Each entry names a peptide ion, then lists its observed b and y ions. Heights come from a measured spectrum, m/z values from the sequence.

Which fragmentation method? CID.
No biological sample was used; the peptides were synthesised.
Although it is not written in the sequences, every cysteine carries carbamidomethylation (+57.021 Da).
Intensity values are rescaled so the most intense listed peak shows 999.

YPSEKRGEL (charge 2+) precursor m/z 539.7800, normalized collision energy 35
261.123 80 b2
261.145 80 y2
301.685 32 y5(2+)
318.166 4 y3
348.155 18 b3
366.206 4 y6(2+)
381.201 13 b6(2+)
409.711 393 b7(2+)
409.722 393 y7(2+)
458.248 999 y8(2+)
474.233 341 b8(2+)
474.267 341 y4
477.198 73 b4
602.362 195 y5
605.293 12 b5
731.405 97 y6
761.394 11 b6
818.416 314 b7
818.437 314 y7
915.489 50 y8
947.458 4 b8

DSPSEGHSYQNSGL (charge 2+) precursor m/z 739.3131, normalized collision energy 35
276.155 40 y3
300.119 3 b3
387.151 10 b4
390.198 70 y4
399.157 1 b8(2+)
453.209 1 y8(2+)
516.194 19 b5
518.257 58 y5
544.718 67 b10(2+)
546.241 6 y10(2+)
589.757 8 y11(2+)
601.739 71 b11(2+)
638.284 999 y12(2+)
645.255 495 b12(2+)
673.766 318 b13(2+)
681.320 59 y6
681.800 59 y13(2+)
710.274 48 b7
768.352 25 y7
797.306 24 b8
905.411 13 y8
960.369 110 b9
962.433 98 y9
1088.428 268 b10
1091.475 30 y10
1178.507 15 y11
1202.471 131 b11
1275.560 14 y12
1289.503 19 b12
1346.524 7 b13

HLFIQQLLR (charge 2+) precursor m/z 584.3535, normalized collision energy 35
175.119 22 y1
251.150 340 b2
256.155 1 b4(2+)
288.203 18 y2
329.206 81 y5(2+)
384.214 1 b6(2+)
398.219 67 b3
401.287 18 y3
459.282 6 y7(2+)
497.298 2 b8(2+)
511.303 69 b4
515.824 13 y8(2+)
529.346 83 y4
639.361 20 b5
657.404 114 y5
767.420 23 b6
770.488 259 y6
880.504 26 b7
917.557 999 y7
993.588 40 b8
1030.641 160 y8

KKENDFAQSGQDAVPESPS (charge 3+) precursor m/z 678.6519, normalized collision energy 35
203.103 44 y2
257.197 1 b2
290.135 24 y3
308.158 2 b5(2+)
381.693 6 b6(2+)
386.240 2 b3
417.211 6 b7(2+)
419.177 1 y4
481.241 20 b8(2+)
500.283 11 b4
516.230 225 y5
524.757 10 b9(2+)
553.267 9 b10(2+)
615.298 40 y6
615.310 40 b5
674.810 1 b12(2+)
686.336 2 y7
710.329 34 b13(2+)
759.863 814 b14(2+)
762.378 14 b6
801.362 9 y8
808.389 14 b15(2+)
833.415 6 b7
872.910 175 b16(2+)
916.427 999 b17(2+)
929.421 4 y9
953.427 37 y18(2+)
961.474 8 b8
964.953 5 b18(2+)
986.443 5 y10
1048.506 2 b9
1073.475 10 y11
1105.527 2 b10
1201.533 3 y12
1272.570 1 y13
1348.613 1 b12
1518.718 1 b14
1615.771 1 b15

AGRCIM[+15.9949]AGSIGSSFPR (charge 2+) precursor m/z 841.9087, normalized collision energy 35
272.172 198 y2
285.167 208 b3
417.191 89 b8(2+)
419.240 179 y3
445.198 161 b4
454.235 69 y9(2+)
460.707 68 b9(2+)
489.754 65 y10(2+)
506.272 249 y4
517.250 17 b10(2+)
558.282 199 b5
563.271 291 y11(2+)
589.276 131 b12(2+)
593.304 169 y5
650.326 701 y6
699.829 83 y13(2+)
705.317 204 b6
706.326 145 b14(2+)
763.410 442 y7
776.354 272 b7
806.390 230 y15(2+)
833.376 939 b8
850.442 250 y8
907.463 999 y9
920.408 184 b9
978.500 714 y10
1033.492 186 b10
1090.513 97 b11
1125.536 444 y11
1177.545 410 b12
1238.620 152 y12
1264.577 166 b13
1398.650 260 y13
1411.646 701 b14
1508.698 232 b15

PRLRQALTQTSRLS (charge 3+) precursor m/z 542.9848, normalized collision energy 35
184.126 22 b3(2+)
188.121 7 y3(2+)
219.134 145 y2
254.161 295 b2
262.177 186 b4(2+)
282.161 76 y5(2+)
326.206 176 b5(2+)
346.190 55 y6(2+)
361.725 118 b6(2+)
367.245 89 b3
375.235 169 y3
418.267 322 b7(2+)
453.256 257 y8(2+)
462.267 728 y4
468.791 327 b8(2+)
488.775 720 y9(2+)
532.820 596 b9(2+)
563.315 691 y5
583.344 305 b10(2+)
626.860 359 b11(2+)
630.855 188 y11(2+)
651.405 89 b5
687.397 999 y12(2+)
691.373 598 y6
704.910 297 b12(2+)
722.442 148 b6
761.452 280 b13(2+)
765.447 444 y13(2+)
792.421 645 y7
835.526 43 b7
905.505 135 y8
936.574 12 b8
976.542 77 y9
1064.632 2 b9
1104.601 63 y10
1252.712 7 b11
1373.786 4 y12

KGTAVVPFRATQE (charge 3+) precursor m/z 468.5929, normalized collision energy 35
148.060 108 y1
186.124 1 b2
229.142 2 b5(2+)
276.119 33 y2
278.676 201 b6(2+)
287.171 4 b3
327.203 26 b7(2+)
358.208 7 b4
376.190 1 y6(2+)
377.167 16 y3
400.737 8 b8(2+)
424.717 953 y7(2+)
448.204 64 y4
457.277 571 b5
474.251 4 y8(2+)
478.787 88 b9(2+)
514.306 52 b10(2+)
556.345 824 b6
564.830 177 b11(2+)
604.305 23 y5
628.859 999 b12(2+)
638.338 11 y12(2+)
653.398 2 b7
751.373 24 y6
800.466 1 b8
848.426 223 y7
947.495 1 y8
956.568 1 b9
1128.652 1 b11

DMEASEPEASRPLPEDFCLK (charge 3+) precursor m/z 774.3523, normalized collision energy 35
247.075 55 b2
284.152 2 y4(2+)
376.117 55 b3
406.186 4 y6(2+)
420.228 5 y3
447.154 82 b4
454.713 24 y7(2+)
511.255 19 y8(2+)
534.186 39 b5
559.781 16 y9(2+)
567.296 18 y4
602.251 21 b11(2+)
637.832 22 y10(2+)
650.777 1 b12(2+)
663.229 116 b6
681.348 55 y11(2+)
707.319 48 b13(2+)
716.866 56 y12(2+)
755.846 11 b14(2+)
760.282 13 b7
781.388 8 y13(2+)
811.365 4 y6
829.914 999 y14(2+)
877.880 6 b16(2+)
889.324 8 b8
894.435 177 y15(2+)
908.418 53 y7
937.951 430 y16(2+)
951.415 11 b17(2+)
960.362 12 b9
973.470 447 y17(2+)
1031.430 8 b18(2+)
1047.394 12 b10
1087.972 36 b19(2+)
1103.511 42 y19(2+)
1118.555 23 y9
1203.495 15 b11
1274.656 5 y10
1361.688 2 y11
1413.631 4 b13

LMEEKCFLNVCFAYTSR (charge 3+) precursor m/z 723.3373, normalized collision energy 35
245.132 18 b2
262.151 15 y2
299.153 6 y5(2+)
316.160 6 b5(2+)
363.199 55 y3
374.174 22 b3
396.175 6 b6(2+)
452.703 81 y7(2+)
469.709 12 b7(2+)
502.237 61 y8(2+)
503.217 38 b4
526.251 184 b8(2+)
526.262 184 y4
559.258 54 y9(2+)
583.273 70 b9(2+)
597.299 176 y5
615.800 26 y10(2+)
631.312 59 b5
632.807 235 b10(2+)
689.335 42 y11(2+)
712.822 82 b11(2+)
744.367 192 y6
769.350 17 y12(2+)
786.356 63 b12(2+)
791.343 26 b6
821.875 75 b13(2+)
833.397 21 y13(2+)
897.919 34 y14(2+)
903.407 61 b14(2+)
904.398 999 y7
938.411 44 b7
953.930 62 b15(2+)
962.440 223 y15(2+)
1003.467 64 y8
1027.960 22 y16(2+)
1051.495 57 b8
1117.510 59 y9
1165.538 44 b9
1230.594 4 y10
1264.606 38 b10